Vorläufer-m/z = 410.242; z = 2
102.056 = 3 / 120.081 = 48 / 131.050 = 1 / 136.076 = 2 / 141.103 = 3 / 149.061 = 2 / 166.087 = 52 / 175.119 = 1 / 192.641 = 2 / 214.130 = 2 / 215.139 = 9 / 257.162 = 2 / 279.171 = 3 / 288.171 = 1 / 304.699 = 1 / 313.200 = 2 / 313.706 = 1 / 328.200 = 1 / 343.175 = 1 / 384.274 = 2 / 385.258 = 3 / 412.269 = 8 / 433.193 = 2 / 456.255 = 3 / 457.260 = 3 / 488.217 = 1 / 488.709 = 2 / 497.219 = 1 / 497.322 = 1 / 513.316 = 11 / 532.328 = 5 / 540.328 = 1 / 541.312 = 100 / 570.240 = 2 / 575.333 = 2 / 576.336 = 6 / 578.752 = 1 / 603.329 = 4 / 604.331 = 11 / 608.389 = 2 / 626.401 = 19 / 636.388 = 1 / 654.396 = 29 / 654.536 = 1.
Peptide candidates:
1) GRVVEIF, fairly confident
Modified residues: none | Backbone bonds with an ion: 5 of 6 | Observed mass: 818.469 Da | Peptide ends: one end was not made by the enzyme | Stretches of unproven order: G1-R2
Fragment ions: {"102.056": "E immonium", "120.081": "F immonium", "166.087": "y(1)", "214.130": "b(2)", "279.171": "y(2)", "313.200": "b(3)", "384.274": "a(4)", "412.269": "b(4)", "513.316": "a(5)", "541.312": "b(5)", "626.401": "a(6)", "636.388": "b(6)-H2O", "654.396": "b(6)"}

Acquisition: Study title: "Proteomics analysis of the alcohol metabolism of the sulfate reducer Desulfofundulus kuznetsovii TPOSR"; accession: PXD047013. This one is from Desulfofundulus sp. TPOSR. Recorded for this sample: strain: TPOSR (DSM 110707); genome: GCF_011393055.1; material: cells; treatment: methanol (20 mM) as electron donor; time: mid-exponential phase. Proteins were proteolysed with trypsin. Setup: Orbitrap Exploris 480, HCD.